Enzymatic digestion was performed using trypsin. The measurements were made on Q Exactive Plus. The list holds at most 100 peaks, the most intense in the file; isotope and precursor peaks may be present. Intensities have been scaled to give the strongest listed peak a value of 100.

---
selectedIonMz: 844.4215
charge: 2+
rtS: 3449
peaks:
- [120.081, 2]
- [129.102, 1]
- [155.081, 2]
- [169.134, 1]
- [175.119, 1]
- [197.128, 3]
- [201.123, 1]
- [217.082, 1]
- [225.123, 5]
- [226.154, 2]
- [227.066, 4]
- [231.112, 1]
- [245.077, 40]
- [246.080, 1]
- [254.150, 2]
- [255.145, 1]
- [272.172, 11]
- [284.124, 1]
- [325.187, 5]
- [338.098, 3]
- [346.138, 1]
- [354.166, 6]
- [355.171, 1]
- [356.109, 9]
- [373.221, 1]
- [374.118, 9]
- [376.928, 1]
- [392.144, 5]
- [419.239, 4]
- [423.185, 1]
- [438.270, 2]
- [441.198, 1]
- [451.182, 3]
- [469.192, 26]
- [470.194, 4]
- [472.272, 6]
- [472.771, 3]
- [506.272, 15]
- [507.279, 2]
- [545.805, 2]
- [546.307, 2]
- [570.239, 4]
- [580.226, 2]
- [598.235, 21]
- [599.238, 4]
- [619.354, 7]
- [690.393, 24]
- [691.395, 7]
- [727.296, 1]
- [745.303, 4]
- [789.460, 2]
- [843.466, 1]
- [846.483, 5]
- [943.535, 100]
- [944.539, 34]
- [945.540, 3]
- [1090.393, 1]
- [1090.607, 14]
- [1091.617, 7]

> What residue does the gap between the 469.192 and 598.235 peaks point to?
The gap equals 129.043 and corresponds to glutamate (E), which has a residue mass of 129.043.

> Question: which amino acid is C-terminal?
Arginine (R).

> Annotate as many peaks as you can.
F immonium 120.08; internal PG 155.08; y1 175.12; a2 197.13; internal IS 201.12; internal ED-CO 217.08; b2 225.12; internal ED-H2O 227.07; internal ED 245.08; internal ED isotope 246.08; internal PGV 254.15; y2-NH3 255.15; y2 272.17; internal PGVA 325.19; b3 354.17; b3 isotope 355.17; internal EDE-H2O 356.11; internal EDE 374.12; internal DEF 392.14; y3 419.24; internal PGVAI 438.27; a4 441.20; b4-H2O 451.18; b4 469.19; b4 isotope 470.19; y9++ 472.27; y9++ isotope 472.77; y4 506.27; y4 isotope 507.28; y10++ 545.81; y10++ isotope 546.31; a5 570.24; b5-H2O 580.23; b5 598.24; b5 isotope 599.24; y5 619.35; y6 690.39; y6 isotope 691.40; b6-H2O 727.30; b6 745.30; y7 789.46; y8 846.48; y9 943.54; y9 isotope 944.54; y9 2nd isotope 945.54; y10 1090.61; y10 isotope 1091.62

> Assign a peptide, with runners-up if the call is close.
1) [Gln->pyro-Glu]-QLEDEFPGVAISFPR (0.99)

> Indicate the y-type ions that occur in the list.
y1, y2, y3, y4, y5, y6, y7, y8, y9 and y10.

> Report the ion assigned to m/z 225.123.
m/z 225.123 is b2: the first 2 residues (QL), charge 1+.

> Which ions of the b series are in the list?
b2, b3, b4, b5 and b6.

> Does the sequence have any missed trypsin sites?
No site was missed.